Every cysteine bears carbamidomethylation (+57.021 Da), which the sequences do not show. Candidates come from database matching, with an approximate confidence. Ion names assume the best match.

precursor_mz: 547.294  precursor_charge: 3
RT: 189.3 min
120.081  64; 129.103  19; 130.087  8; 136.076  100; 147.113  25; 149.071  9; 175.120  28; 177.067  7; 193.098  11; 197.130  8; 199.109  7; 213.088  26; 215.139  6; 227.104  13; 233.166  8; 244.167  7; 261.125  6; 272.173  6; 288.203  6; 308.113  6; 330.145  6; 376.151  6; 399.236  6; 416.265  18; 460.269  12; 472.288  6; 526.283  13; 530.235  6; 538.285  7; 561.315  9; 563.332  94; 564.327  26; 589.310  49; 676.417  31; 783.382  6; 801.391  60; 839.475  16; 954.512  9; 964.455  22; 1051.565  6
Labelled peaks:
imm. F 120.08
imm. Y 136.08
y_1 175.12
internal Q[+0.9840]P-CO 199.11
internal PD 213.09
internal Q[+0.9840]P 227.10
y_2 288.20
internal PDY 376.15
y_3-NH3 399.24
y_3 416.27
b_4 460.27
y_8^2 526.28
a_5 561.32
y_4 563.33
b_5 589.31
y_5 676.42
b_7-H2O 783.38
b_7 801.39
y_6 839.48
y_7 954.51
b_8 964.46
y_8 1051.57
First choice: RVGFQ[+0.9840]PDYLFQLR (99%)
Modifications: deamidation on Q5
Molecular formula: C77H114N20O20
Calculated monoisotopic mass: 1638.8518 Da
Intensity explained: 77%
Protein match: Probable clathrin heavy chain 1 (chc-1, P34574)
Protein positions: 505-517
Species: Caenorhabditis elegans
Precursor neutral mass: 1638.860 Da

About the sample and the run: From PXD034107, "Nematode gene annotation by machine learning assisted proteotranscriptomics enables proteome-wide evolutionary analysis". The sample material stems from Caenorhabditis elegans. The sample: fraction: gel slice 7. The peptides come from proteins digested with trypsin. Recorded with HCD fragmentation (instrument: Q Exactive).